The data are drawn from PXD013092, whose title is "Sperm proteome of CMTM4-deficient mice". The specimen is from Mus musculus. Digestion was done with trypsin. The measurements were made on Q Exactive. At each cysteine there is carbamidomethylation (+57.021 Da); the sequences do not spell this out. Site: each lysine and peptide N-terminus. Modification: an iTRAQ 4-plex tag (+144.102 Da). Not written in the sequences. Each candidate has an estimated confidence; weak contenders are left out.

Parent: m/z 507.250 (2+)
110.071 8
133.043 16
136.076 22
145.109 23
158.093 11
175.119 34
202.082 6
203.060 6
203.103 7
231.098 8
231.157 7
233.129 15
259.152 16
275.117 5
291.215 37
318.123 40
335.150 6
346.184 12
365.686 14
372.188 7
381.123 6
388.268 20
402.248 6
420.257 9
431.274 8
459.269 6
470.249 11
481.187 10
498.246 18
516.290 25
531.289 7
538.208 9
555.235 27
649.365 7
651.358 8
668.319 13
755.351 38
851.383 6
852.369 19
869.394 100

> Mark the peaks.
Imm-C(cam) at 133.043, Imm-Y at 136.076, cleaved tag at 145.109, y1-NH3 at 158.093, y1 at 175.119, a1 at 231.157, b1 at 259.152, y2-NH3 at 318.123, y2 at 335.150, b2 at 346.184, int(GYC) at 381.123, a3 at 431.274, b3 at 459.269, y3-NH3 at 481.187, precursor-H2O 2+ at 498.246, b4 at 516.290, y4-NH3 at 538.208, y4 at 555.235, y5 at 668.319, y6 at 755.351

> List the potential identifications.
NSLGYCR (near certain)

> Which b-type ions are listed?
b1, b2, b3 and b4.